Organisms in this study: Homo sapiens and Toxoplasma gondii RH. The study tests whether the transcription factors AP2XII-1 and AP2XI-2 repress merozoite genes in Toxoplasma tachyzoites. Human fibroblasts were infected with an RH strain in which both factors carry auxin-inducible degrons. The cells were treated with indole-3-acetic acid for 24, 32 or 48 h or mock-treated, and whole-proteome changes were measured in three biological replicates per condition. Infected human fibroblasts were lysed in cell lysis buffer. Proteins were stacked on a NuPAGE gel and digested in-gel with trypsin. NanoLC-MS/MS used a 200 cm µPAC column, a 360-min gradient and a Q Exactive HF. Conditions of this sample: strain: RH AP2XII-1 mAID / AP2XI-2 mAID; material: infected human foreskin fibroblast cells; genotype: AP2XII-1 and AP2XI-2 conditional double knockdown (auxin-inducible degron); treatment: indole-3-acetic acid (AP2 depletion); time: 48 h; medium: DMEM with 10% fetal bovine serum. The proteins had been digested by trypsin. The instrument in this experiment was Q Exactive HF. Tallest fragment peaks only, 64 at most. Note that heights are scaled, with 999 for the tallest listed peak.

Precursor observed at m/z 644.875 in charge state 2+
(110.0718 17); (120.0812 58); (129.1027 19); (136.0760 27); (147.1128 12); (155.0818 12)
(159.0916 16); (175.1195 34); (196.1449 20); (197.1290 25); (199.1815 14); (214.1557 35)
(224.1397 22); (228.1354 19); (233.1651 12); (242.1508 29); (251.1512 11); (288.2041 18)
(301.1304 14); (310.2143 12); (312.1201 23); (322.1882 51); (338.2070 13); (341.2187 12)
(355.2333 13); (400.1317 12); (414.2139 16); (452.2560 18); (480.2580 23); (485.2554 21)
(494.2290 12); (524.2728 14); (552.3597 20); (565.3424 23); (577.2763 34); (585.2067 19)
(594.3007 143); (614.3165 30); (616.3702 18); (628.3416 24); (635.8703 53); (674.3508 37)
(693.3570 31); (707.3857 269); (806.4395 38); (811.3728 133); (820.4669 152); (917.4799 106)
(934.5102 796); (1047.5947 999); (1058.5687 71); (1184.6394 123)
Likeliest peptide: QLINLLNSFAR
ID confidence: 0.98
Elemental formula: C58H97N17O16
Monoisotopic mass: 1287.7299 Da
Intensity explained: 75%
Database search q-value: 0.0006
Observed mass: 1287.735 Da
Residues whose order the peaks leave open: Q1-L2, S8-A10
Ions assigned: 1047.59 (y9+), 934.51 (y8+), 707.39 (y6+), 820.47 (y7+), 594.30 (y5+), 917.48 (y8-NH3+), 120.08 (imm(F)), 635.87 (precursor-H2O++), 214.16 (a2+), 577.28 (y5-NH3+), 175.12 (y1+), 242.15 (b2+), 480.26 (y4+), 224.14 (b2-H2O+), 228.14 (IN internal), 452.26 (b4-NH3+), 338.21 (b3-NH3+), 355.23 (b3+), 341.22 (LIN internal)